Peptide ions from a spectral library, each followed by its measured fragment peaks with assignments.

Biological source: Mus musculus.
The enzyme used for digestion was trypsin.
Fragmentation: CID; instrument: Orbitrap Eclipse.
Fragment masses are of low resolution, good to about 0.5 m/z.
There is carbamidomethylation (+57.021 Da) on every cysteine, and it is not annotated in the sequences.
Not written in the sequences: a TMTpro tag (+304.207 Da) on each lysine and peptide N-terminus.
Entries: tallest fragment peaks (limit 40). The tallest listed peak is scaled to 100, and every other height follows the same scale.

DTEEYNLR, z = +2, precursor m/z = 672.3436
420.38;20 "b1"
451.30;4
514.88;6
565.31;27 "y4"
570.98;9
633.10;4
640.34;20
646.07;4
650.45;30 "b3"
651.45;16 "b3 M+1"
655.87;4
663.31;18 "precursor-H2O(2+)"
664.13;10
690.11;4
694.29;16 "y5"
703.27;5
779.35;32 "b4"
800.04;4
800.76;7
801.67;7
823.36;4 "y6"
924.45;45 "y7"
925.41;4 "y7 M+1"
930.59;6
942.45;16 "b5"
1039.39;4 "b6-NH3"
1056.41;13 "b6"
1114.42;10
1169.54;9 "b7"
1170.33;4
1171.42;7
1182.55;20
1183.56;47
1184.51;5
1185.46;14
1187.47;14
1188.49;42
1189.46;100
1190.71;6
1217.29;4
Match confidence: firm, 99%

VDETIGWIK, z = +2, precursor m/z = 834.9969
404.10;16 "b1 or y4(2+)"
451.29;87 "y1"
519.15;53 "b2"
564.37;57 "y2"
580.54;15
648.43;26 "b3"
702.55;19
741.77;11
749.50;26 "b4"
750.46;32 "y3"
752.42;23
800.05;12
807.55;94 "y4"
817.67;21
826.12;38 "precursor-H2O(2+)"
844.47;13 "b5-H2O"
862.38;35 "b5"
889.36;14
898.51;11
919.57;60 "b6"
920.42;45
1021.55;24 "y6"
1061.84;13
1077.55;18 "a7"
1105.49;71 "b7"
1132.45;15
1150.65;45 "y7"
1218.67;85 "b8"
1265.70;35 "y8"
1266.67;19 "y8 M+1"
1322.63;20
1439.70;15
1507.67;15
1508.74;68
1509.77;17
1510.82;11
1512.80;24
1513.83;40
1514.85;100
1515.72;12
Match confidence: firm, 99%